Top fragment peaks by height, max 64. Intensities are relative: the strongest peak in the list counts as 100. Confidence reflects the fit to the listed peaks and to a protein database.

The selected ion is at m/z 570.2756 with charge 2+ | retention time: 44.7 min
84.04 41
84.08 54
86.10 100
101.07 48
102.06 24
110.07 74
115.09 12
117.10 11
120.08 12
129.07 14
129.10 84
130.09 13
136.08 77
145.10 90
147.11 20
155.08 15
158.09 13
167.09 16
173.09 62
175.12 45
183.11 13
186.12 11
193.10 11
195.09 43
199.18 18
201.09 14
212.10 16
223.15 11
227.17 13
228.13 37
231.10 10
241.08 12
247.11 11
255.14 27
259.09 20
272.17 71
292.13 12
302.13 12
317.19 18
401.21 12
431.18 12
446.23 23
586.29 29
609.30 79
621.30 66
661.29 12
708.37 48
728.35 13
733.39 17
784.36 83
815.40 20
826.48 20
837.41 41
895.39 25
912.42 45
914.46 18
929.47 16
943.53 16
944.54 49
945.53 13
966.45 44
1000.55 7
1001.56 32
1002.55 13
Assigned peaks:
175.12,y1
272.17,y2
401.21,y3
621.30,y5
784.36,y6
912.42,y7
129.07,b2
228.13,b3
158.09,y1-NH3
255.14,y2-NH3
895.39,y7-NH3
101.07,a2
84.04,imm. E-H2O
102.06,imm. E
136.08,imm. Y
Candidate sequences:
  GAVQYGYEPR: 98%
Modifications: none | Theoretical neutral mass: 1138.5407 Da | Cleavages seen: 7 of 9 | Observed mass: 1138.537 Da
Likely also present: TAEEVYEAAR/2 at m/z 569.77, with b2 173.09, b3 302.13, y3 317.19, b4 431.18, y4 446.23, y5 609.30, y6 708.37, y7 837.41, y8 966.45

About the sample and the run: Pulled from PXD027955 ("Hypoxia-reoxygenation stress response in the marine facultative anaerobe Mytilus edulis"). The origin of the sample is Mytilus edulis. Protease for the digest: trypsin. Data acquired on Q Exactive.